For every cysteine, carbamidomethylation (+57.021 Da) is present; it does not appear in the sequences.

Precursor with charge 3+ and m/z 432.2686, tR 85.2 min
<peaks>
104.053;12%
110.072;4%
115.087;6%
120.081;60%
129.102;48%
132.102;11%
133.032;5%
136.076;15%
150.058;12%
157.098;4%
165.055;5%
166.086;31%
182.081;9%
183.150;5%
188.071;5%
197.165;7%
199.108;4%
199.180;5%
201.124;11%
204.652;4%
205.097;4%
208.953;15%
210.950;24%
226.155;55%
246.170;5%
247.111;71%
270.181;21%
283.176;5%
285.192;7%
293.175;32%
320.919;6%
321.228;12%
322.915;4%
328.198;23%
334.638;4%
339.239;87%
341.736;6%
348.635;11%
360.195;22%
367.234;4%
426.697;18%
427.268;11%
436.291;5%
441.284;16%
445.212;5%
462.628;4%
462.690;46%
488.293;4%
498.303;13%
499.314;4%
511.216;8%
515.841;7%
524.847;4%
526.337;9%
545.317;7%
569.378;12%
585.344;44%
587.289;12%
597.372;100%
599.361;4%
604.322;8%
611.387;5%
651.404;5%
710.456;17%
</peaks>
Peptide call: VGIKGAALPKLPM
Confidence in the match: secure
Other possibilities: none in contention
Explained intensity: 51%
Cleavages seen: 9 of 12
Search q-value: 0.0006
Precursor neutral mass: 1293.784 Da
Stretches of unproven order: V1-G2, K4-A6
Fragment ions:
ion	m/z
Imm-M	104.053
a2	129.102
y1	150.058
b2	157.098
y2	247.111
b3	270.181
y5 2+	293.175
int(KGAA)	328.198
int(LPK)	339.239
y3	360.195
int(PKLP)	436.291
y4	488.293
b11-H2O 2+	515.841
b11 2+	524.847
b6	526.337
a7	569.378
y5	585.344
b7	597.372
b8	710.456

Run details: Source organism: Homo sapiens. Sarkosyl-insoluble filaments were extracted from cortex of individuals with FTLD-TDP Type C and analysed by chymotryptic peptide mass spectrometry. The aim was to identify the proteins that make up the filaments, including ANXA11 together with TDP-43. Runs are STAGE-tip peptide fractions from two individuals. Digestion of the proteins employed chymotrypsin. Tandem mass spectra were obtained on Q Exactive Plus by means of HCD fragmentation.